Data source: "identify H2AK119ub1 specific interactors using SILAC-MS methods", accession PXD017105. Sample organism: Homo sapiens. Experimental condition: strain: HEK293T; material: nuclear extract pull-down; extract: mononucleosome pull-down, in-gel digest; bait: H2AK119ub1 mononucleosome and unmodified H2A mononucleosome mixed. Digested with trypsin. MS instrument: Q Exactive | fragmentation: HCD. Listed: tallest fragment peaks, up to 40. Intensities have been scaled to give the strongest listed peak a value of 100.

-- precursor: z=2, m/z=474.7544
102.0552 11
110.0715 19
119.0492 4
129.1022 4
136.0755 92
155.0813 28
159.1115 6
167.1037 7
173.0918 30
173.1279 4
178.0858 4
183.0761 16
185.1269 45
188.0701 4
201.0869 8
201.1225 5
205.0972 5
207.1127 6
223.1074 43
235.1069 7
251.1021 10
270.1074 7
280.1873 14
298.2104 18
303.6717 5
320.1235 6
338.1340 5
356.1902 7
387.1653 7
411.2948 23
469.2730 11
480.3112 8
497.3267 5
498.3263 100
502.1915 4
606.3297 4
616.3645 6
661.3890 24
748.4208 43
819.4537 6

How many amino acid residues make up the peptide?
It contains 8 residues.

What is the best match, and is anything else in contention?
EASYSLIR(+10) (prob. 0.99)

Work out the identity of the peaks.
y1 185.1269; y2 298.2104; y3 411.2948; y4 498.3263; y5 661.3890; y6 748.4208; y7 819.4537; b2 201.0869; y4-H2O 480.3112; b2-H2O 183.0761; b3-H2O 270.1074; a1 102.0552; a2 173.0918; internal-SL-CO 173.1279; internal-SL 201.1225; internal-SY-CO 223.1074; internal-SY 251.1021; internal-SYS-H2O 320.1235; internal-SYS 338.1340; imm(Y) 136.0755